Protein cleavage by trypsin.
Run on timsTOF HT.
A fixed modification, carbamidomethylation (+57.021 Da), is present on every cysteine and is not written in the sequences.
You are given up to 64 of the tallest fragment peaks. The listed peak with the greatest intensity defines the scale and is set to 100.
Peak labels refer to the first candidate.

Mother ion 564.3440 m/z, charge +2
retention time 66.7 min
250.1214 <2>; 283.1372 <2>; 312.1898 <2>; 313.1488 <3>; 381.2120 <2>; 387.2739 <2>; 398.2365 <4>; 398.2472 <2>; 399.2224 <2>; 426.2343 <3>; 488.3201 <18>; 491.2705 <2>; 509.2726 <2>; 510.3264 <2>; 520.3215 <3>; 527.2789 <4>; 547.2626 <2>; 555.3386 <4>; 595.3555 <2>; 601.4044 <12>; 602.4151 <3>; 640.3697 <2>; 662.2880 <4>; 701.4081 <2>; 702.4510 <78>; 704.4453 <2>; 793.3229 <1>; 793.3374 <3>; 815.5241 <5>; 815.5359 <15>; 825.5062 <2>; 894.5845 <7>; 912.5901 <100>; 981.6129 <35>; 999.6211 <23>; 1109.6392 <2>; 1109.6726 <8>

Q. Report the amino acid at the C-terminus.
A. R, arginine.

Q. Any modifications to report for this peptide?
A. Modifications to report: none.

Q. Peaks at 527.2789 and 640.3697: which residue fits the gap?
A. Observed difference: 113.0908. Matching residue: leucine or isoleucine (L/I). Residue mass: 113.0841.

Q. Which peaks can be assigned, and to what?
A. y(3) (387.2739); y(4) (488.3201); y(5) (601.4044); y(6) (702.4510); y(7) (815.5359); y(8) (912.5901); y(9) (999.6211); b(4) (313.1488); b(5) (426.2343); b(6) (527.2789); b(7) (640.3697); y(8)-H2O (894.5845); y(9)-H2O (981.6129); b(6)-H2O (509.2726); prec-H2O(2+) (555.3386); internal-PIT (312.1898); internal-SPIT (399.2224)

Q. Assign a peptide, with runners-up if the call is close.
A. AGSPITLTIVR
Posterior probability: 99%